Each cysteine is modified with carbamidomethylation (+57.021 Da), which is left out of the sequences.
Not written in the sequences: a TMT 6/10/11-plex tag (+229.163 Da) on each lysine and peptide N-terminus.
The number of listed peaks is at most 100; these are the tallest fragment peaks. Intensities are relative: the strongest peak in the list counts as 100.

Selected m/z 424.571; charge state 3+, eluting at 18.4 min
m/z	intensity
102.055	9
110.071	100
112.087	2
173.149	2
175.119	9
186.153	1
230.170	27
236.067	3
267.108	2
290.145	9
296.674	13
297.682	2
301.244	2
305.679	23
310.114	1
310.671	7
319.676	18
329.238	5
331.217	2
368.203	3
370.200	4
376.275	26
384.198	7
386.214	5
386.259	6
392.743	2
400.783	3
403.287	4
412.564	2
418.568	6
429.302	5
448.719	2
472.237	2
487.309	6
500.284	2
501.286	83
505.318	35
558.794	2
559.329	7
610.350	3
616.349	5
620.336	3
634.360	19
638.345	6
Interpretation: VGDHEEK (0.99)
Modified residues: only the fixed ones
Elemental formula: C49[13C]8H92N12[15N]2O18
Explained intensity: 80%
Backbone bonds with an ion: 6 of 6
Species: Rattus norvegicus
Precursor neutral mass: 1270.691 Da
Matched peaks: 376.275 [y1]; 505.318 [y2]; 634.360 [y3]; 386.214 [y4^2]; 472.237 [y6^2]; 329.238 [b1]; 386.259 [b2]; 501.286 [b3]; 638.345 [b4]; 319.676 [b4^2]; 384.198 [b5^2]; 448.719 [b6^2]; 487.309 [y2-18]; 616.349 [y3-18]; 620.336 [b4-18]; 310.671 [b4-18^2]; 301.244 [a1]; 610.350 [a4]; 418.568 [prec-18^3]; 267.108 [int(HE)]; 310.114 [int(GDH)]; 102.055 [immonium E]; 110.071 [immonium H]; 230.170 [cleaved tag]

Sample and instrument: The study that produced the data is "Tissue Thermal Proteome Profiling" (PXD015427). Biological source: Rattus norvegicus. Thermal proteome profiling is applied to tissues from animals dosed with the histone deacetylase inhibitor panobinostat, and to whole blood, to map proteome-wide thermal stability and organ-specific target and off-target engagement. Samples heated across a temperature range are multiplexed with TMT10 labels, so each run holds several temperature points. Protease: trypsin. Instrument: Q Exactive; fragmentation: HCD.